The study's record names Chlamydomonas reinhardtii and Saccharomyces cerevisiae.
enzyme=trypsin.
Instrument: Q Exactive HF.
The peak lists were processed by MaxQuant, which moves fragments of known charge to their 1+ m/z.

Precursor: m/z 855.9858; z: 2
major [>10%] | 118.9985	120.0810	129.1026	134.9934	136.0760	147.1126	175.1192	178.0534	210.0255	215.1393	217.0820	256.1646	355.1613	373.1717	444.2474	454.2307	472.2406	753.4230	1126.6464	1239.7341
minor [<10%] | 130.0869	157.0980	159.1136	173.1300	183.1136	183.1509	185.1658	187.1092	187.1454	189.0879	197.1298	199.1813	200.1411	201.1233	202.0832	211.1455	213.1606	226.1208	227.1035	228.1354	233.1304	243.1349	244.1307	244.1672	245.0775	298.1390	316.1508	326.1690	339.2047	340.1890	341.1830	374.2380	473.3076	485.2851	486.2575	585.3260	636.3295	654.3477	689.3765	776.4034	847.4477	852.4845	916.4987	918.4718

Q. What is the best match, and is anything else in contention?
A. SEVGVIPIENSLVVQK
Chance of being right: 0.99
Could also be: none close

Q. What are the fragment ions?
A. 129.1026: y(1)-H2O; 130.0869: y(1)-NH3; 147.1126: y(1); 157.0980: int(VG); 173.1300: int(SL-CO); 183.1136: int(SL-H2O); 183.1509: int(IP-CO); 185.1658: int(VI-CO); 189.0879: a(2); 200.1411: int(VQ-CO); 201.1233: int(SL); 202.0832: int(NS); 211.1455: int(IP); 213.1606: int(VI); 215.1393: int(IE-CO); 217.0820: b(2); 228.1354: int(VQ); 243.1349: int(IE); 256.1646: int(VGV); 298.1390: b(3)-H2O; 316.1508: b(3); 340.1890: int(PIE); 355.1613: b(4)-H2O; 373.1717: b(4); 374.2380: y(3); 444.2474: a(5); 454.2307: b(5)-H2O; 472.2406: b(5); 473.3076: y(4); 585.3260: b(6); 654.3477: int(PIENSL); 1126.6464: y(10); 1239.7341: y(11)